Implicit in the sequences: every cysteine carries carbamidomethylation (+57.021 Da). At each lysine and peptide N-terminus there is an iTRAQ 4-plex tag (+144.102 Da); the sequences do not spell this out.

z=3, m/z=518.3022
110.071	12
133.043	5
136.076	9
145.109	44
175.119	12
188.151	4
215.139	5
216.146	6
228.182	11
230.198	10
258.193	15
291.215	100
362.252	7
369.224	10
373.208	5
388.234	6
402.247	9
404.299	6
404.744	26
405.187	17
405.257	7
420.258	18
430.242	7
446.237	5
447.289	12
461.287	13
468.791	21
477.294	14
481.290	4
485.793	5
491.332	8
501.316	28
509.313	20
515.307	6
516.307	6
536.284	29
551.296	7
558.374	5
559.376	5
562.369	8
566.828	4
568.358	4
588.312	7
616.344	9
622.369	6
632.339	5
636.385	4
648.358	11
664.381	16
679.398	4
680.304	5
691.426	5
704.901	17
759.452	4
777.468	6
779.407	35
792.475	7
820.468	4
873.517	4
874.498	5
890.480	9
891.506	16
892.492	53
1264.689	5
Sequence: LYDKIDPEK
Confidence: 98%
Modified residues: only the fixed ones
Chemical formula: C63[13C]9H117N14[15N]3O20
Calculated mass: 1551.8874 Da
Intensity explained: 47%
Protein's organism: Mus musculus
Residues whose order the peaks leave open: D6-P7
Peak annotations: 136.076 (Y immonium), 145.109 (cleaved tag), 230.198 (a_1), 258.193 (b_1), 291.215 (y_1), 402.247 (y_2-H2O), 404.744 (b_4^2), 420.258 (y_2), 461.287 (b_5^2), 501.316 (internal DKI), 509.313 (y_6^2), 536.284 (b_3), 551.296 (internal YDK), 566.828 (y_7^2), 616.344 (internal DKID), 632.339 (y_4), 648.358 (y_8^2), 664.381 (internal YDKI)

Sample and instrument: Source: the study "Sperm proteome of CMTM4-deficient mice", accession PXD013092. Species of origin: Mus musculus. Sample details: material: sperm; itraq mix: Cmtm4 knockout and wild type. enzyme=trypsin. Instrument for these spectra: Q Exactive.